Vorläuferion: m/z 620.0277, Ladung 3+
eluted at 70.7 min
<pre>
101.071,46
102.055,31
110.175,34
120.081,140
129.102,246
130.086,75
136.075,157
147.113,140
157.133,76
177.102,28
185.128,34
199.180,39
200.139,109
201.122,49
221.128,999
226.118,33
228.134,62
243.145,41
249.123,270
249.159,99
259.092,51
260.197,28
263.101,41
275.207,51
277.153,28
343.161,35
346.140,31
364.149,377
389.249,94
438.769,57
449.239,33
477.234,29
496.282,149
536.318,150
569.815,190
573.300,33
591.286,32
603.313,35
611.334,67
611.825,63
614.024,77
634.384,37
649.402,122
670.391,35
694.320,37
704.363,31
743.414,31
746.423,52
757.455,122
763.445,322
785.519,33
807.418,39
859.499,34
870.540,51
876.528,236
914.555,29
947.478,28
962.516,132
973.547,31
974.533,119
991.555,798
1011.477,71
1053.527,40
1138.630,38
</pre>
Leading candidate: EGLKYPQKEEVIALLK
Match confidence: highly likely
Alternatives: none in contention
Modifications: none | Calculated mass: 1857.0612 Da | Error: +0.1 ppm | Intensity explained: 14% | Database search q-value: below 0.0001 | Observed mass: 1857.061 Da | Residues the ladder does not order: E1-Y5, P6-K8, E10-L14
Annotated peaks:
<pre>
101.071,46 immonium Q
102.055,31 a1
110.175,34 unassigned
120.081,140 unassigned
129.102,246 y1-H2O
130.086,75 y1-NH3
136.075,157 immonium Y
147.113,140 y1
157.133,76 unassigned
177.102,28 unassigned
185.128,34 unassigned
199.180,39 unassigned
200.139,109 unassigned
201.122,49 unassigned
221.128,999 unassigned
226.118,33 unassigned
228.134,62 unassigned
243.145,41 unassigned
249.123,270 unassigned
249.159,99 unassigned
259.092,51 unassigned
260.197,28 y2
263.101,41 unassigned
275.207,51 unassigned
277.153,28 unassigned
343.161,35 unassigned
346.140,31 unassigned
364.149,377 unassigned
389.249,94 unassigned
438.769,57 unassigned
449.239,33 unassigned
477.234,29 unassigned
496.282,149 unassigned
536.318,150 unassigned
569.815,190 unassigned
573.300,33 b5-H2O
591.286,32 unassigned
603.313,35 unassigned
611.334,67 unassigned
611.825,63 unassigned
614.024,77 p-H2O+++
634.384,37 y11++
649.402,122 unassigned
670.391,35 unassigned
694.320,37 unassigned
704.363,31 unassigned
743.414,31 unassigned
746.423,52 unassigned
757.455,122 unassigned
763.445,322 unassigned
785.519,33 y7
807.418,39 unassigned
859.499,34 unassigned
870.540,51 unassigned
876.528,236 unassigned
914.555,29 y8
947.478,28 unassigned
962.516,132 unassigned
973.547,31 unassigned
974.533,119 unassigned
991.555,798 unassigned
1011.477,71 unassigned
1053.527,40 unassigned
1138.630,38 unassigned
</pre>
Further peaks fit a co-eluting peptide: TFDLNLFNKK (2+, m/z 620.34): b2 249.123, y2 275.207, b3 364.149, y3 389.249, b4 477.234, y4 536.318, y5 649.402, b6 704.363, y6 763.445, y7 876.528, y8 991.555, y9 1138.630

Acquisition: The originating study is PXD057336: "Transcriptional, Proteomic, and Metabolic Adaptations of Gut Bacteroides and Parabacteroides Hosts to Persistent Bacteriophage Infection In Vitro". Enzyme: trypsin. The fragmentation method was HCD, and the measurements were made on Orbitrap Exploris 480.